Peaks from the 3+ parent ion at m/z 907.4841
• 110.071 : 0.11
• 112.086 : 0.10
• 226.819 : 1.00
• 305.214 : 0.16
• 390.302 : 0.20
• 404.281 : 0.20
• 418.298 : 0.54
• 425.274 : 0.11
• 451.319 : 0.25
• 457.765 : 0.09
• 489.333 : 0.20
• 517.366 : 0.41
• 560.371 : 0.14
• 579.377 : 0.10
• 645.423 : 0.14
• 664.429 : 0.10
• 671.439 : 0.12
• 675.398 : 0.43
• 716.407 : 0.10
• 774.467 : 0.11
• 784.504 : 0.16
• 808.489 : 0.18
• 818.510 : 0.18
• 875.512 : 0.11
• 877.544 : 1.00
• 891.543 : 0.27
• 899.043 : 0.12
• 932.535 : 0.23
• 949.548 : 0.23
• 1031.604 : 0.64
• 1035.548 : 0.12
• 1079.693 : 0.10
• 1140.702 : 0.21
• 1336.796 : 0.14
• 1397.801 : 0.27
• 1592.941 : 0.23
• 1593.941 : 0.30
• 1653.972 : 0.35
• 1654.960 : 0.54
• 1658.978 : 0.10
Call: [TMTpro]-VIPGFMIQGGGFTEQM[Oxidation]QQK[TMTpro]
Assignment confidence: probable, 90%
Theoretical neutral mass: 2719.4323 Da
Share of listed intensity explained: 16%
Bonds covered: 7 of 18
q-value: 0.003
Interpreted peaks: 305.21 tag ion; 404.28 b1; 451.32 y1; 517.37 b2; 579.38 y2; 671.44 b4; 818.51 b5; 949.55 b6

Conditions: The protein sample was treated with trypsin for digestion. Acquisition instrument: Orbitrap Fusion Lumos.